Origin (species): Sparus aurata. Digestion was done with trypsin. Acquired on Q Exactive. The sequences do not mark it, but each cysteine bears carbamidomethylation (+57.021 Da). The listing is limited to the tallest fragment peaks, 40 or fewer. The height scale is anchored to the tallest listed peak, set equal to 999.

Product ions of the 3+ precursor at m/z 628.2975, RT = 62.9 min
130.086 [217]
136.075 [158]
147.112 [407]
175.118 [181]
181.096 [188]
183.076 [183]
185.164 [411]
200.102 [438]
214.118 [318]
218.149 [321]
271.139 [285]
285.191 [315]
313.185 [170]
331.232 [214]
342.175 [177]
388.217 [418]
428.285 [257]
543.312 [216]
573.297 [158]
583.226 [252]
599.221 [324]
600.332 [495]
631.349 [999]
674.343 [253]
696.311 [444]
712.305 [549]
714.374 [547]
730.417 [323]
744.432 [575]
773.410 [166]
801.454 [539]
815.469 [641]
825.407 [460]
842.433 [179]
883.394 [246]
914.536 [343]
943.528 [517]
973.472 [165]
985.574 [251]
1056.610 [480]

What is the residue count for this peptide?
Peptide length = 17 residues.

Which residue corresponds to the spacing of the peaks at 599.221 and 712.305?
The interval measures 113.084 and matches leucine or isoleucine (L/I), residue mass 113.084.

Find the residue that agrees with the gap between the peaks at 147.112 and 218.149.
The spacing comes out at 71.037. That corresponds to alanine (A), residue mass 71.037.

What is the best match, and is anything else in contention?
GEM[+15.9949]HQIPTMQNGPDLAK
How sure: 90%
Other contenders: GEMHQIPTM[+15.9949]QNGPDLAK (prob. 10%)
The doubt is over which residue is modified.

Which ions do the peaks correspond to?
m/z 130.086: y1-NH3
m/z 147.112: y1
m/z 218.149: y2
m/z 331.232: y3
m/z 543.312: y5
m/z 599.221: b5
m/z 600.332: y6
m/z 712.305: b6
m/z 714.374: y7
m/z 825.407: y8-NH3
m/z 842.433: y8
m/z 973.472: y9
Probable second peptide in the scan: VGGVQALGGTGALR, 2+, precursor 628.36. Ions: y1 175.118, b3 214.118, b4 313.185, y7 631.349, y8 744.432, y9 815.469, y10 943.528